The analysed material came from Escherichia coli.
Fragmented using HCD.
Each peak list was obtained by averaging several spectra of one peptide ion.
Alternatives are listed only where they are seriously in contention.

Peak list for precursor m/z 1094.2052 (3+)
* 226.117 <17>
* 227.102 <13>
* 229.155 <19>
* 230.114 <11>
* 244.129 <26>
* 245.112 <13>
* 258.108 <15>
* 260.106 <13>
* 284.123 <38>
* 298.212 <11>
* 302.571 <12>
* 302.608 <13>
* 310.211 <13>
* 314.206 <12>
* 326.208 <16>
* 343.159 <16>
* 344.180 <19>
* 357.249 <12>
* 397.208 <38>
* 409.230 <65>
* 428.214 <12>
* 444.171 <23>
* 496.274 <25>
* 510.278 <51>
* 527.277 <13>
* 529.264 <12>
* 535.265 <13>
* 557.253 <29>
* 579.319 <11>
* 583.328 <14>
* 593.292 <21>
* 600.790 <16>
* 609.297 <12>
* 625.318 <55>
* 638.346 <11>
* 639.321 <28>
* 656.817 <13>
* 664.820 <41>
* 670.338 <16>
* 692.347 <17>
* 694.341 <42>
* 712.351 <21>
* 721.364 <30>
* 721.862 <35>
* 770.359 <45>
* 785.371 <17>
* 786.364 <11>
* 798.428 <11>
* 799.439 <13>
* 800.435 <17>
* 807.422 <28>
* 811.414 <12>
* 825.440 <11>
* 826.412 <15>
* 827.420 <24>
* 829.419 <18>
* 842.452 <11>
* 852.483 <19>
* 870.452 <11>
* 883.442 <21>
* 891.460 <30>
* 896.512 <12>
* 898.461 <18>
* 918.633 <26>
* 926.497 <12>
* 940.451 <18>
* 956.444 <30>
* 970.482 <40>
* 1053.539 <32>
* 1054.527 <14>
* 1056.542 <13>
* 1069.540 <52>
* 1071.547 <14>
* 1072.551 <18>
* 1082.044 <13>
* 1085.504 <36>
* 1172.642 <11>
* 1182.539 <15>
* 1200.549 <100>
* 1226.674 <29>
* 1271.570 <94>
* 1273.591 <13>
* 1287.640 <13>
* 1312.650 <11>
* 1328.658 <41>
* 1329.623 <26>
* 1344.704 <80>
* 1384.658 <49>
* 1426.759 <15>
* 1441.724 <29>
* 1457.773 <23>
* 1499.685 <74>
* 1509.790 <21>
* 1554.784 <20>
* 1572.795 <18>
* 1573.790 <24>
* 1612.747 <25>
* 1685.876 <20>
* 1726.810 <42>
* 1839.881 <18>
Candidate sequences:
- SLIAGHM[+15.9949]TEIMQLLNLDLADDSLMETPHR (confidence 55%)
- SLIAGHMTEIM[+15.9949]QLLNLDLADDSLMETPHR (confidence 45%)
The site of the modification is ambiguous.
Protein match: GTP cyclohydrolase 1 (folE, P0A6T5)
Protein positions: 38-66
Marked peaks for the leading candidate:
ion	m/z
internal-MQ	260.106
internal-LIA	298.212
b3+	314.206
internal-NLD	343.159
internal-TEI	344.180
y3+	409.230
y4+	510.278
b10++	535.265
b6+	579.319
b11++	600.790
y5+	639.321
b12++	664.820
b13-H2O++	712.351
b13++	721.364
b13++ iso1	721.862
y6+	770.359
b15-NH3++	826.412
b8+	827.420
y7+	883.442
b16++	891.460
b17-NH3++	940.451
b9+	956.444
y8+	970.482
b10+	1069.540
y9+	1085.504
b11-H2O+	1182.539
b11+	1200.549
y11+	1271.570
b24-H2O++	1312.650
b12+	1328.658
y12+	1384.658
b13+	1441.724
y13+	1499.685
b14+	1554.784
y14+	1612.747
y15+	1726.810
y16+	1839.881